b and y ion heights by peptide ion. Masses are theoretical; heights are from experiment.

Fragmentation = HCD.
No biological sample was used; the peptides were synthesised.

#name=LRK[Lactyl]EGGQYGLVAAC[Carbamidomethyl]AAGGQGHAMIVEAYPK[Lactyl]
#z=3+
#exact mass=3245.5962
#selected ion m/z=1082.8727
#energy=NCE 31
m/z (Th);I;label
110.071;126;y1++
219.134;980;y1
300.179;42;b4++
316.187;10000;y2
446.245;70;y7++
470.309;31;b3
479.250;840;y3
531.272;36;b9++
550.287;105;y4
587.814;136;b10++
599.351;209;b4
637.349;57;b11++
672.867;149;b12++
708.386;138;b13++
765.375;268;y14++
778.398;124;y6
823.920;28;b15++
836.412;114;y16++
841.453;191;b7
859.438;14;b16++
891.482;52;y7
951.945;19;y18++
1004.516;51;b8
1009.000;103;b20++
1061.537;447;b9
1093.540;47;y21++
1113.048;7373;b22++
1174.621;232;b10
1235.110;64;b24++
1273.690;144;b11
1344.727;23;b12
1415.764;142;b13
1774.891;130;b17
1973.921;32;y19
$$$$

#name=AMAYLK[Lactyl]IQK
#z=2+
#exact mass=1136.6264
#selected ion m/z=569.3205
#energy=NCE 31
m/z (Th);I;label
147.113;4504;y1
203.085;10000;b2
274.122;3987;b3
275.171;2202;y2
351.231;213;y5++
388.255;2527;y3
432.238;119;b7++
432.763;1147;y6++
437.185;316;b4
468.282;184;y7++
588.372;3611;y4
701.456;5410;y5
750.385;216;b6
864.519;5830;y6
935.556;8804;y7
991.528;60;b8
1066.597;334;y8
$$$$

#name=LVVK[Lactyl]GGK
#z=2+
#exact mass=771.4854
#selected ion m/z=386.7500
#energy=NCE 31
m/z (Th);I;label
147.113;508;y1
204.134;203;y2
213.160;3015;b2
231.140;7;y4++
261.156;2396;y3
280.674;396;y5++
312.228;55;b3
330.208;156;y6++
461.272;2347;y4
512.344;21;b4
560.340;10000;y5
659.409;2457;y6
$$$$

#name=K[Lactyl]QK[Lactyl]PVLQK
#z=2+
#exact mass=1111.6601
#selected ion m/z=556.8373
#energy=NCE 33
m/z (Th);I;label
147.113;3630;y1
244.166;75;y4++
275.171;2412;y2
313.679;375;b4++
329.182;4194;b2
363.213;394;b5++
388.255;3940;y3
392.750;260;y6++
456.779;239;y7++
487.324;621;y4
529.298;7988;b3
584.377;10000;y5
626.351;377;b4
725.419;2927;b5
784.493;8257;y6
838.503;1199;b6
912.551;1246;y7
966.562;278;b7
$$$$